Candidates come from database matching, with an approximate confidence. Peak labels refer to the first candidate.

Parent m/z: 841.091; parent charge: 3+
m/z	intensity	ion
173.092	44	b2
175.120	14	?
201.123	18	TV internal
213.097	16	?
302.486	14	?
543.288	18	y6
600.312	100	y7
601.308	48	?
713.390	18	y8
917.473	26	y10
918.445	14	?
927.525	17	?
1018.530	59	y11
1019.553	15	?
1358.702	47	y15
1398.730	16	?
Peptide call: TAVDDVSFTVQPGSVTGFLGPNGAGK
Est. probability: 0.90
Molecular formula: C111H173N29O38 | Theoretical neutral mass: 2520.2496 Da | Share of listed intensity explained: 68% | Backbone bonds with an ion: 7 of 25 | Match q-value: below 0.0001 | Observed mass: 2520.251 Da

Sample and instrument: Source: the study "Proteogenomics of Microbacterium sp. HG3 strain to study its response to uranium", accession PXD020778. The sample analysed here came from Microbacterium sp. Sample details: strain: HG3. The proteins underwent trypsin digestion. Data were collected on Q Exactive HF.